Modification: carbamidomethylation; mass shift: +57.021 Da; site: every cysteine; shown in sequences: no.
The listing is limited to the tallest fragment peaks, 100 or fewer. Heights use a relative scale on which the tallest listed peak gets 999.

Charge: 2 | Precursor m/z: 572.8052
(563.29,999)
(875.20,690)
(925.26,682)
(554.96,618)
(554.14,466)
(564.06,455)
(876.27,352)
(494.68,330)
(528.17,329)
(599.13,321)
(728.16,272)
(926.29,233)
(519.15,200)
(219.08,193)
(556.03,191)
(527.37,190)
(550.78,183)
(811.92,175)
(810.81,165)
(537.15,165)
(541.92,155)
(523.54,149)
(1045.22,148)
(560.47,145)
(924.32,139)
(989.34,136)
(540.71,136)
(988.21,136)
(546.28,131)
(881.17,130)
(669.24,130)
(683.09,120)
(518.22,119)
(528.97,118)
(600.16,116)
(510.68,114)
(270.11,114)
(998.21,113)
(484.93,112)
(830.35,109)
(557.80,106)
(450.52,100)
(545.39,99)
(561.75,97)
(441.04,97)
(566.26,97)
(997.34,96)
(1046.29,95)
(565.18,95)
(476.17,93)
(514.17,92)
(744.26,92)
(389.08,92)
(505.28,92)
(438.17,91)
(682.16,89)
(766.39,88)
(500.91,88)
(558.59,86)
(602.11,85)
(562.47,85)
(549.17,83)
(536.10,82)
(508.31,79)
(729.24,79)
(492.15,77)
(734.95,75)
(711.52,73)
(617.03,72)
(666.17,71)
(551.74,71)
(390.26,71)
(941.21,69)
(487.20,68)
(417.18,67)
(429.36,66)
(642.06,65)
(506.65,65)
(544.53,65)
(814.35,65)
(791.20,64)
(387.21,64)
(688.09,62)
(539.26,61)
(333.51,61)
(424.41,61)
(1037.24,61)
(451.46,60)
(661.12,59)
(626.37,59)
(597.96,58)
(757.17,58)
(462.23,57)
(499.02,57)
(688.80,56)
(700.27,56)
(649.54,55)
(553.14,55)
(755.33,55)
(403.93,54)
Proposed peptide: VGIFEGTFFK
Confidence in the match: almost certain, 99%
Molecular formula: C57H81N11O14; Calculated mass: 1143.5964 Da; Precursor error: -0.5 ppm; Share of listed intensity explained: 24%; Backbone bonds with an ion: 7 of 9; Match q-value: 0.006; Protein: DUF1995 domain-containing protein (KP509_21G047400, A0A8T2SA16)
Peak labels: 270.11 -> b3, 389.08 -> a4, 417.18 -> b4, 438.17 -> y7^2, 441.04 -> y3, 494.68 -> y8^2, 528.17 -> b5-H2O, 599.13 -> y5, 600.16 -> y5+i, 728.16 -> y6, 729.24 -> y6+i, 875.20 -> y7, 876.27 -> y7+i, 988.21 -> y8, 998.21 -> b9, 1045.22 -> y9, 1046.29 -> y9+i

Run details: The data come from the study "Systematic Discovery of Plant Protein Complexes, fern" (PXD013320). Sample source (organism): Ceratopteris richardii. Sample conditions: run type: fraction series; material: frond extract; extract: native extract, size exclusion chromatography. The proteins had been digested by trypsin. MS used: Orbitrap Fusion. Low-resolution MS/MS; allow 0.5 m/z on fragment masses.